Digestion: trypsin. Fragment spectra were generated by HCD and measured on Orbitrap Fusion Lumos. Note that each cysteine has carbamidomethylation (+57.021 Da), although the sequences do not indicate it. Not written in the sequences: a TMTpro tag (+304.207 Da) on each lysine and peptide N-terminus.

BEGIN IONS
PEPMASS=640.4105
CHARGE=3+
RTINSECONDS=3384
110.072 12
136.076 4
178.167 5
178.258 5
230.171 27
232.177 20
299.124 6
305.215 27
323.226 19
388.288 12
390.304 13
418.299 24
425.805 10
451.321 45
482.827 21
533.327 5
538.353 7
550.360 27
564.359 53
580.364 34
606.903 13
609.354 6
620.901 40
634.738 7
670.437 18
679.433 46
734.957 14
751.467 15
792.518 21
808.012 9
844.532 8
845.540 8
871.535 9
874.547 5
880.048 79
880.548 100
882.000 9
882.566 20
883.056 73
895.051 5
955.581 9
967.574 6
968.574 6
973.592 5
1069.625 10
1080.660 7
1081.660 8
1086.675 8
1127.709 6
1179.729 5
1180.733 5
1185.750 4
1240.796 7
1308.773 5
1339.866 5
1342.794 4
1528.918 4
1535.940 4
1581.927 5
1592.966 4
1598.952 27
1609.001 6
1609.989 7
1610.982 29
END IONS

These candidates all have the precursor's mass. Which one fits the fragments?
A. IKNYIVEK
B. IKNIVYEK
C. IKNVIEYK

Answer: A (IKNYIVEK).

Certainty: 99%
Fragment matches:
mz,ion
136.08,Imm-Y
305.22,intact tag
390.30,a1
418.30,b1
425.81,b2++
451.32,y1
482.83,b3++
564.36,b4++
580.36,y2
620.90,b5++
634.74,p-NH3+++
670.44,b6++
679.43,y3
734.96,b7++
751.47,y7++
792.52,y4
955.58,y5
1069.63,y6
1127.71,b4
1240.80,b5
1339.87,b6